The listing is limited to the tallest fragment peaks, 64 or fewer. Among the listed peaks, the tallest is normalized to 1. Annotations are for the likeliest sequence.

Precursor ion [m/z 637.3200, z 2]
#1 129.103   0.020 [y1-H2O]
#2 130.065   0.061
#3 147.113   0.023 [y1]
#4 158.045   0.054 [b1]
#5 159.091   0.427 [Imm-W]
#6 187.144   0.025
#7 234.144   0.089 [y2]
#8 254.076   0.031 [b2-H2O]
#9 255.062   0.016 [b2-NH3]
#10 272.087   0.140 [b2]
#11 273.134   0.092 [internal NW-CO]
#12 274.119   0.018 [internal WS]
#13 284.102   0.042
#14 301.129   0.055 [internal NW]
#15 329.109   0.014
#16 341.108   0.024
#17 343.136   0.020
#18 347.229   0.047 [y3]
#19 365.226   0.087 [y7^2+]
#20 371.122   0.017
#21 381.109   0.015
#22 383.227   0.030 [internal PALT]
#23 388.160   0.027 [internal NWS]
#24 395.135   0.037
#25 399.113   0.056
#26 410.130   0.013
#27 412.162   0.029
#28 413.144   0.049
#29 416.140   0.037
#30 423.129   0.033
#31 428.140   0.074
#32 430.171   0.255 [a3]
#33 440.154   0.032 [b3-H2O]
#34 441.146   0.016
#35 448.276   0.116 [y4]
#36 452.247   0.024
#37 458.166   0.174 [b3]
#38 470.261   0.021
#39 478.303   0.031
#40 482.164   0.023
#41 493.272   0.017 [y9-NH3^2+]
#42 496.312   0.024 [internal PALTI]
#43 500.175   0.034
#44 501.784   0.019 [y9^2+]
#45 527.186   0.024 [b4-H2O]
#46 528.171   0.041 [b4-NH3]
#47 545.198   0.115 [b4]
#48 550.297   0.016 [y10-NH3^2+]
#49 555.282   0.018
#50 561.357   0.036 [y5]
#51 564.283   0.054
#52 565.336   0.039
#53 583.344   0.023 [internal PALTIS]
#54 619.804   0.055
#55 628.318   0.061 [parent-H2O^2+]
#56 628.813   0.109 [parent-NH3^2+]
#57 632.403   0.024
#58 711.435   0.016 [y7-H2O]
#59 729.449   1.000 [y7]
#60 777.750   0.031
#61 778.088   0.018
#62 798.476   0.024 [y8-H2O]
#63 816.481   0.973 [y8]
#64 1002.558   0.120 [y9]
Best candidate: [+42.0106]-DNWSPALTISK, very high
Share of listed intensity explained: 82%
Cleavages seen: 9 of 10
Observed mass: 1272.625 Da
Residues whose order the peaks leave open: P5-A6

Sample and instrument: Sample from Homo sapiens. The digesting enzyme was trypsin. The technique used to fragment the peptides was HCD.